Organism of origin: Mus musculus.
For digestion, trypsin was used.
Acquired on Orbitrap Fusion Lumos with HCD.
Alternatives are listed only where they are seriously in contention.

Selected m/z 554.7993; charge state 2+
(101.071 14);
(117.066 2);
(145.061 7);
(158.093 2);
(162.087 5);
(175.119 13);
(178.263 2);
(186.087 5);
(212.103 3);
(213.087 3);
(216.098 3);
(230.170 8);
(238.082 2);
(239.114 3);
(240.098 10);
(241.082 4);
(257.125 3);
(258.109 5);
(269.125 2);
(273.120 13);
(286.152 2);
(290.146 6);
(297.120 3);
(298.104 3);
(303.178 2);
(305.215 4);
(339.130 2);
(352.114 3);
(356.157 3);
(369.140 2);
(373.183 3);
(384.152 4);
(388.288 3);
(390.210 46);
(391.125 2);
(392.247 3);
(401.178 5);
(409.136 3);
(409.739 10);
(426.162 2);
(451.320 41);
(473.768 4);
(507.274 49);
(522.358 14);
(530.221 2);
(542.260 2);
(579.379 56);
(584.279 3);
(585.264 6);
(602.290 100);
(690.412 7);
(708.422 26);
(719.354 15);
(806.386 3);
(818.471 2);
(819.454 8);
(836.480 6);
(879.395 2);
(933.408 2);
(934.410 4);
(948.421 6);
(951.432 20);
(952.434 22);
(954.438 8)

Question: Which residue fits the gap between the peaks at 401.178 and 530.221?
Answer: Between the peaks lies a gap of 129.043, matching glutamate (E), for which the residue mass is 129.043.

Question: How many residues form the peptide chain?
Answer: The peptide has 8 residues.

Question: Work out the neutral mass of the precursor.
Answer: The neutral mass is 1107.584 Da, from (m/z − 1.00728) × 2.

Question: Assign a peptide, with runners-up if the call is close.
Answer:
1) SGQQEGAK[TMTpro]: very strong, 99%

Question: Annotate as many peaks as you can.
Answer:
  579.38 y3
  451.32 y1
  708.42 y4
  522.36 y2
  101.07 imm Q
  273.12 b3
  409.74 y5-H2O++
  240.10 EGA-H2O internal
  819.45 y5-NH3
  690.41 y4-H2O
  145.06 b2
  836.48 y5
  401.18 b4
  258.11 EGA internal
  473.77 y6-H2O++
  305.22 cleaved tag
  384.15 b4-NH3
  373.18 a4
  117.07 a2
  530.22 b5
  818.47 y5-H2O